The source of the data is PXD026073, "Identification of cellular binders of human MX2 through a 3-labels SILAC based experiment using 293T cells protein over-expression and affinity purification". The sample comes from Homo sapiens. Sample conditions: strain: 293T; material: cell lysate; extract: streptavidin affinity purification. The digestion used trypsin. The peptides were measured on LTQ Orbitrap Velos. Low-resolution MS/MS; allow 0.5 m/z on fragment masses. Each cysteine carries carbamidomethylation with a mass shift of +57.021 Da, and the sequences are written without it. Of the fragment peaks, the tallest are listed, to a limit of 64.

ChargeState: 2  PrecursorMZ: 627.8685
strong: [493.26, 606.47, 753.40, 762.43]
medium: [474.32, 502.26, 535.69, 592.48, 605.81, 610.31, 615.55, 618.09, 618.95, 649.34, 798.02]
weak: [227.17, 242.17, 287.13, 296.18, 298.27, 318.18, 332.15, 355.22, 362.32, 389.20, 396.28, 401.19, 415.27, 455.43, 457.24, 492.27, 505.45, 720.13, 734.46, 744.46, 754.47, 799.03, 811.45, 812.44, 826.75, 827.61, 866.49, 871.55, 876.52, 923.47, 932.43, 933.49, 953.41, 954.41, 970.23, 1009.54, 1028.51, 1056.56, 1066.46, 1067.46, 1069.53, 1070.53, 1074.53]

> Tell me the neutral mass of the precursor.
1253.722 Da; that is (m/z − 1.00728) times 2.

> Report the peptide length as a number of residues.
11 residues.

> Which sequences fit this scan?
{"ALFGIFIPSQR(+6.02)": 0.99}

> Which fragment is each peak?
y3 396.28
y4 493.26
y5 606.47
y6 753.40
y7 866.49
y8 923.47
y9 1070.53
y9(2+) 535.69
y10(2+) 592.48
b3 332.15
b4 389.20
b5 502.26
b6 649.34
b7 762.43
b10 1074.53
b7-H2O 744.46
b10-H2O 1056.56
a5 474.32
a7 734.46
prec-H2O(2+) 618.95
y6 iso1 754.47